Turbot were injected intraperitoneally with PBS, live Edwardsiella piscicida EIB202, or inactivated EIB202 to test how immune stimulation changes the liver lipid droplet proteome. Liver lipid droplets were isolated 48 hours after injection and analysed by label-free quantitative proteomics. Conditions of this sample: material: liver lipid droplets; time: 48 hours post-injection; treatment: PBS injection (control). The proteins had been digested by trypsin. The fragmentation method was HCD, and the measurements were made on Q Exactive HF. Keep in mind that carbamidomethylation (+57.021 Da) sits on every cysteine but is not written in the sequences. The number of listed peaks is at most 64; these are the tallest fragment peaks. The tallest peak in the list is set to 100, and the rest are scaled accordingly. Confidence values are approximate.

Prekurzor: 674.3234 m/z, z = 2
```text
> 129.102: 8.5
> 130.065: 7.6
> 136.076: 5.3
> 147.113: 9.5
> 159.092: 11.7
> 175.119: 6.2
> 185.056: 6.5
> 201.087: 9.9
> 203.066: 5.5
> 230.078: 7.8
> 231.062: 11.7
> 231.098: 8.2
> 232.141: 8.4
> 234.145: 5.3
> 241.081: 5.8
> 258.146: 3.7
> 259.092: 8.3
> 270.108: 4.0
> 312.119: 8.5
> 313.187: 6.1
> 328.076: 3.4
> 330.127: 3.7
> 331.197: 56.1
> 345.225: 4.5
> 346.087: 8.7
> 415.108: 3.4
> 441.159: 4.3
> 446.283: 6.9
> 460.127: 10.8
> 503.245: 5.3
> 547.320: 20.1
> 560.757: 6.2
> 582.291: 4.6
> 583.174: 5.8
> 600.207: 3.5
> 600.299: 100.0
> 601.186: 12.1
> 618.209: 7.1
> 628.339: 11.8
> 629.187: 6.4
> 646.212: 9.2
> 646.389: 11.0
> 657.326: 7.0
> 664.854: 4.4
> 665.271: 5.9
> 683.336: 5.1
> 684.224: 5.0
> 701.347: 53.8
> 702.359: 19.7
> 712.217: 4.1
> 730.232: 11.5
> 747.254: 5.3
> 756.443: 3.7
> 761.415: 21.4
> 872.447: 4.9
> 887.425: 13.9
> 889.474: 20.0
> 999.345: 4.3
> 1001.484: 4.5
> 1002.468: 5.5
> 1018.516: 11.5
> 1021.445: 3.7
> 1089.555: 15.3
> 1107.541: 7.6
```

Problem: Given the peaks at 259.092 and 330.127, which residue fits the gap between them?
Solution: The step is 71.035; alanine (A) has residue mass 71.037 and matches it.

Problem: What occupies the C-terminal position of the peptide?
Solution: Arginine (R)

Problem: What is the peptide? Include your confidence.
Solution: EEAEQDVTTLGR
ID confidence: high, 99%
Not ruled out: nothing close

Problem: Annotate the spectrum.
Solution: 175.119: y1; 232.141: y2; 345.225: y3; 547.320: y5; 646.389: y6; 761.415: y7; 889.474: y8; 1018.516: y9; 1089.555: y10; 259.092: b2; 330.127: b3; 872.447: y8-NH3; 1001.484: y9-NH3; 241.081: b2-H2O; 312.119: b3-H2O; 441.159: b4-H2O; 231.098: a2

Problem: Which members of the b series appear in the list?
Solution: b2 and b3.

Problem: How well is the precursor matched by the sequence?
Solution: Theory gives m/z 674.3230; the error is then +0.6 ppm.